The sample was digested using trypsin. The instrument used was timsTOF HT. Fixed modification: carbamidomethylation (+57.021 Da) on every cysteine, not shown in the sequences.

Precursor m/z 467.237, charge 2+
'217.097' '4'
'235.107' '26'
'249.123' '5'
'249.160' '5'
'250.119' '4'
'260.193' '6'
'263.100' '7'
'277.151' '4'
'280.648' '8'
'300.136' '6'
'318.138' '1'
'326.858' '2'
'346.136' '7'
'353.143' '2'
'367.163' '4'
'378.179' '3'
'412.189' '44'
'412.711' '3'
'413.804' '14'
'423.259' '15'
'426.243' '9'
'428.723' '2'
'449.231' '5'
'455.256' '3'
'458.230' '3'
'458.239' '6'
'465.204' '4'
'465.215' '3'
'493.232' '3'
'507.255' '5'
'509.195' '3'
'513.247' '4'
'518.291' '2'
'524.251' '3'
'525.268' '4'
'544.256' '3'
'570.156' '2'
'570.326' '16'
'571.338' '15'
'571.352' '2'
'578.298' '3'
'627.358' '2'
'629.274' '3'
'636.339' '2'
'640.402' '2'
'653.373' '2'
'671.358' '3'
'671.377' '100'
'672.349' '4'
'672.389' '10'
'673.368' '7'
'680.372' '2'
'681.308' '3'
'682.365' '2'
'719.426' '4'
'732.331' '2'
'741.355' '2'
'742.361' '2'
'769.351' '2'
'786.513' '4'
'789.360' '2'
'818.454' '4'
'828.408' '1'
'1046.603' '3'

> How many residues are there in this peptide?
Peptide length = 7 residues.

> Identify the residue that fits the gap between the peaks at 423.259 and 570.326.
The two peaks differ by 147.067; this matches phenylalanine (F), residue mass 147.068.

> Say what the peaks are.
260.19,y2
423.26,y3
570.33,y4
671.38,y5
818.45,y6
263.10,b2
277.15,y4-NH3²⁺
653.37,y5-H2O
346.14,b3-H2O
769.35,b6-H2O
235.11,a2
458.23,precursor-H2O²⁺
249.12,internal-FT
525.27,internal-TFYI

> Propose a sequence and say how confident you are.
DFTFYIK - confident, 99%

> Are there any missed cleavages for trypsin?
None present.

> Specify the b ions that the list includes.
b2.

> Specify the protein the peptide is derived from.
Small ribosomal subunit protein uS17 (rps17, A0ABY6HUU1), residues 56 to 62.

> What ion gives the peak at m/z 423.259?
The peak at m/z 423.259 is assigned to y3, which represents the last 3 residues (YIK), charge 1+.